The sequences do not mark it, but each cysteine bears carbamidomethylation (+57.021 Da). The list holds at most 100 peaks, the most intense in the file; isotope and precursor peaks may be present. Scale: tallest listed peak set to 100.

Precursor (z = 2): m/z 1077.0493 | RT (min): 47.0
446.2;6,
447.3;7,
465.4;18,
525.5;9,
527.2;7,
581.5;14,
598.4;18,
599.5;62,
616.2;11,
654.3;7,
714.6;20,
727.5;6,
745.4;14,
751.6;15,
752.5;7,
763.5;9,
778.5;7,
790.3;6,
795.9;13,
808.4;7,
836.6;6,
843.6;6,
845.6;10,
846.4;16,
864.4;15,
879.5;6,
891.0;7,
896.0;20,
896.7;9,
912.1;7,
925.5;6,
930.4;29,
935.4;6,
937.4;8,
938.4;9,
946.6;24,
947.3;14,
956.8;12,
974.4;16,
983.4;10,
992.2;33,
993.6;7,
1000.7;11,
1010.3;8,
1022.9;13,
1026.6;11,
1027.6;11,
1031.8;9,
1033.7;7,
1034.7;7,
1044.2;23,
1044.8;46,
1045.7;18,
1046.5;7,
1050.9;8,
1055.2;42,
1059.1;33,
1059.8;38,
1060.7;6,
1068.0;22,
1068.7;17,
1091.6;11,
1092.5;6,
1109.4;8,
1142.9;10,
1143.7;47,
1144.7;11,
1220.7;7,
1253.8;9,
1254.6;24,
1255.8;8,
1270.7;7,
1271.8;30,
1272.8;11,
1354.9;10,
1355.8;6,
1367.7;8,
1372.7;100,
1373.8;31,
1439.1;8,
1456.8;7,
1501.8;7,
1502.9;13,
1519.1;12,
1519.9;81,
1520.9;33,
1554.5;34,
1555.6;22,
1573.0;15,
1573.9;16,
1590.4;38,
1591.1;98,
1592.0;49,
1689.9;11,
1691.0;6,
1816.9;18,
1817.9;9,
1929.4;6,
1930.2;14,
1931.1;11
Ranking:
1. TCTTVAFTQVNSEDK[Label:13C(6)]GALAK[Label:13C(6)], 99%
Molecular formula: C78[13C]12H149N25O33S
Calculated monoisotopic mass: 2152.0873 Da
Precursor error: -1.5 ppm
Intensity explained: 58%
Bonds covered: 15 of 19
From protein: Large ribosomal subunit protein eL8 (Rpl7a, P12970)
Location: 198-217
Neutral mass: 2152.084 Da
Order taken from the database: T1-C2, G16-A17, L18-K20
Peak identities: {"446.2": "b4-H2O", "447.3": "y5-H2O", "465.4": "y5", "581.5": "y6-H2O", "599.5": "y6", "616.2": "b6-H2O", "714.6": "y7", "763.5": "b7-H2O", "795.9": "y15²⁺", "843.6": "y8", "845.6": "y16²⁺", "864.4": "b8-H2O", "896.0": "y17²⁺", "930.4": "y9", "946.6": "y18²⁺", "993.6": "b9-NH3", "1010.3": "b9", "1026.6": "y19²⁺ or y10-H2O", "1027.6": "y10-NH3", "1044.8": "y10", "1045.7": "y10+i", "1068.0": "precursor-H2O²⁺", "1091.6": "b10-H2O", "1143.7": "y11", "1144.7": "y11+i", "1253.8": "y12-H2O", "1254.6": "y12-NH3", "1255.8": "y12-NH3+i", "1271.8": "y12", "1272.8": "y12+i", "1372.7": "y13", "1373.8": "y13+i", "1501.8": "y14-H2O", "1502.9": "y14-NH3", "1519.9": "y14", "1520.9": "y14+i", "1573.9": "y15-NH3", "1591.1": "y15", "1592.0": "y15+i", "1689.9": "y16", "1691.0": "y16+i", "1816.9": "b17", "1817.9": "b17+i"}

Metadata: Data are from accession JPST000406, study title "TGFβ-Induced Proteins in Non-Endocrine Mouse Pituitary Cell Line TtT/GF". Species: Mus musculus. Experimental condition: strain: TtT/GF; material: cultured cells; silac mix: vehicle (light) and SB431542 TGFβ receptor I inhibitor (heavy); fraction: fraction 11. Protease for the digest: trypsin. Instrument = LTQ Orbitrap. Expect fragment mass errors of up to 0.5 m/z.